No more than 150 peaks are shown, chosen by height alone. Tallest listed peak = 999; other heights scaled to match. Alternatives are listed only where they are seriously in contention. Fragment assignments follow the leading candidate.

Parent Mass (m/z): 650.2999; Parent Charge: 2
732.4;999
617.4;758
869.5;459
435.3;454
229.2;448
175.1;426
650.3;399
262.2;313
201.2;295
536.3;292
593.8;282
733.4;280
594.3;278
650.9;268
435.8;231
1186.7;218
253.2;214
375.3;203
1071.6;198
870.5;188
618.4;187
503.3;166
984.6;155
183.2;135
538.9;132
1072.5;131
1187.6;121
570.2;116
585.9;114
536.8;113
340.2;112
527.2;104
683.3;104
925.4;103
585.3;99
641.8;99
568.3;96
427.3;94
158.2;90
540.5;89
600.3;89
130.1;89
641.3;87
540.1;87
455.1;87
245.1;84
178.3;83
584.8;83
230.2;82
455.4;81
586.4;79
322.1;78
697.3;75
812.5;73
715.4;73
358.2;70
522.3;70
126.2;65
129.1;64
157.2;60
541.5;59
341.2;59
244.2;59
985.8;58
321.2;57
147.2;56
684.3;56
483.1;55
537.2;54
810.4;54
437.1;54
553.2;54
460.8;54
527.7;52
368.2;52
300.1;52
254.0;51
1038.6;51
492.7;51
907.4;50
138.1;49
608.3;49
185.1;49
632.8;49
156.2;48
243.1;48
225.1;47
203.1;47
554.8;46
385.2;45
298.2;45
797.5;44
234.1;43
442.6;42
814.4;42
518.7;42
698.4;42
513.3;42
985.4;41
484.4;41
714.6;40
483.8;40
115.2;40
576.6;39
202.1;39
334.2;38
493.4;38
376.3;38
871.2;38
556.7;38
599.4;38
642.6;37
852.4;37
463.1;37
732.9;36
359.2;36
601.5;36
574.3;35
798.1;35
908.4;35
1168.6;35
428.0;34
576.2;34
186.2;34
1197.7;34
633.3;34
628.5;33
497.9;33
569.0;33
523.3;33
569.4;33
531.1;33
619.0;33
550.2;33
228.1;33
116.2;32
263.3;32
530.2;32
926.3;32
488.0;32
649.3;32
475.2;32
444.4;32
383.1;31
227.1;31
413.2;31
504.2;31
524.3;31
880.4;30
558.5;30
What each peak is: 157.2 -> y1-H2O, 158.2 -> y1-NH3, 175.1 -> y1, 201.2 -> a2, 229.2 -> b2, 245.1 -> y2-NH3, 262.2 -> y2, 298.2 -> b3-H2O, 375.3 -> y3, 376.3 -> y3 isotope, 413.2 -> b4-H2O, 435.3 -> y7++, 503.3 -> y4, 504.2 -> y4 isotope, 536.3 -> y9++, 550.2 -> b5-H2O, 568.3 -> b5, 593.8 -> y10++, 599.4 -> y5-H2O, 600.3 -> y5-NH3, 601.5 -> y5-NH3 isotope, 617.4 -> y5, 618.4 -> y5 isotope, 641.3 -> prec-H2O++, 683.3 -> b6, 684.3 -> b6 isotope, 732.4 -> y6, 797.5 -> b7, 869.5 -> y7, 870.5 -> y7 isotope, 907.4 -> b8-H2O, 925.4 -> b8, 926.3 -> b8 isotope, 984.6 -> y8, 985.4 -> y8 isotope, 1038.6 -> b9, 1071.6 -> y9, 1072.5 -> y9 isotope, 1168.6 -> y10-H2O, 1186.7 -> y10, 1187.6 -> y10 isotope
Proposed peptides:
  IDSDHDNQLSR (confidence 99%)
Mods: none | Chemical formula: C51H82N18O22 | Precursor mass error: +0.1 ppm | Explained intensity: 51% | Backbone bonds with an ion: 10 of 10 | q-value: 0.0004 | Neutral mass: 1298.585 Da

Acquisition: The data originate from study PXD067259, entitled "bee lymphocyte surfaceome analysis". The sample was sourced from Apis mellifera. Sample details: material: hemocytes; extract: cell-surface tryptic shaving peptides. Peptides were produced with trypsin as the protease. Instrument = Orbitrap Exploris 240; fragmentation = HCD. Expect fragment mass errors of up to 0.5 m/z.